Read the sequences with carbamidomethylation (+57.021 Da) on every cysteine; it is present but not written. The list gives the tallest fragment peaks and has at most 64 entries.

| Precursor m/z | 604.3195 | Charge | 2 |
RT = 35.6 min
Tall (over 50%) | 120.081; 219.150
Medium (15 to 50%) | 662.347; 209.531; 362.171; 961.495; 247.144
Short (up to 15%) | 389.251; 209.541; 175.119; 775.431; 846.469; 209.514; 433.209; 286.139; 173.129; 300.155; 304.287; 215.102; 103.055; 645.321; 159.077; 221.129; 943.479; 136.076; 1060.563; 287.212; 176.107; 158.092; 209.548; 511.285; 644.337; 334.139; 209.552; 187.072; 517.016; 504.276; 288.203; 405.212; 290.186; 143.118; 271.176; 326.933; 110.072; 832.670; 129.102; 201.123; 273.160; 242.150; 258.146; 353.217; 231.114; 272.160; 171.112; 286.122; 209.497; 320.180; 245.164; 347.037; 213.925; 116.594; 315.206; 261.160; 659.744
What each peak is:
175.119 y1
288.203 y2
389.251 y3
504.276 y4
662.347 y6
775.431 y7
846.469 y8
961.495 y9
1060.563 y10
247.144 b2
362.171 b3
433.209 b4
158.092 y1-17
271.176 y2-17
644.337 y6-18
645.321 y6-17
943.479 y9-18
219.150 a2
405.212 a4
143.118 internal IG-28
159.077 internal GT
171.112 internal IG
187.072 internal DA
215.102 internal VD
242.150 internal AIG
272.160 internal IGT
286.139 internal VDA
300.155 internal DAI
120.081 Imm-F
Matches:
#1 FVDAIGTDTLR: 99%
Molecular formula: C53H86N14O18
Calculated monoisotopic mass: 1206.6245 Da
Precursor mass error: -0.0 ppm
Source protein: Major vault protein (A0A1I8JD39)
Position in protein: 791-801
Neutral mass: 1206.624 Da
Stretches of unproven order: G6-T7

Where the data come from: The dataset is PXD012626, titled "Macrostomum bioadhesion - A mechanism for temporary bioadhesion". In terms of species, the sample is from Macrostomum lignano. The sample: strain: DV1. enzyme=trypsin. For these measurements the instrument was Q Exactive and fragmentation was done by HCD.